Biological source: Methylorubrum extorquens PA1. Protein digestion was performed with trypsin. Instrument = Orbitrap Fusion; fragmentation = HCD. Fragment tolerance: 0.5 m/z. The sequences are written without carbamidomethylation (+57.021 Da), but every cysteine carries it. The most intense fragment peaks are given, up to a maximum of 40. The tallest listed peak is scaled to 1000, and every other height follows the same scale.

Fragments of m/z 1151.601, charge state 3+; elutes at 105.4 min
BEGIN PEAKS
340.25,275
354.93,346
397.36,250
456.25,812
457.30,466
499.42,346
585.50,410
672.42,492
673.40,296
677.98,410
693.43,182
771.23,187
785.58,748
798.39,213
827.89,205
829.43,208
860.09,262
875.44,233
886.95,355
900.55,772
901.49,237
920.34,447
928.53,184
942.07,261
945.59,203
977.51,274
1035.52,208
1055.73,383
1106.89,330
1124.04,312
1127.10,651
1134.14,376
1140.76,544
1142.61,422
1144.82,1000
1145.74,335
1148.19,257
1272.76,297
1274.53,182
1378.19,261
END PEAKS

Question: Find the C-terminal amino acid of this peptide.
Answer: Residue: arginine (R).

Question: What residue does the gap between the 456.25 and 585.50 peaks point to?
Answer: The residue matching the gap of 129.25 is glutamate (E), residue mass 129.04.

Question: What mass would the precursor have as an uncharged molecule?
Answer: Result 3451.781 Da; calc: (m/z − 1.00728) × 3.

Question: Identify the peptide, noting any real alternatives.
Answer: IFERDPAAPFPLEGLSVIDIGCGGGVLSEPLAR (99%)

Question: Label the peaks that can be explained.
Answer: 456.25 is y4, 585.50 is y5 +E, 672.42 is y6 +S, 785.58 is y7 +L, 1055.73 is y11, 1272.76 is y13 +GC, 693.43 is y14++ +I, 1106.89 is y22++, 829.43 is b7, 499.42 is b9++ +AP, 1144.82 is b10 +F, 677.98 is b12++ +PL, 771.23 is b14++ +EG, 827.89 is b15++ +L, 900.55 is b8 or y18++, 1145.74 is b10 iso1

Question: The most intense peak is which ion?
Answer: m/z 1144.82 is labelled b10, which refers to the first 10 residues (IFERDPAAPF), charge 1+.

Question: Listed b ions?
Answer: b7, b9, b10, b12, b14 and b15.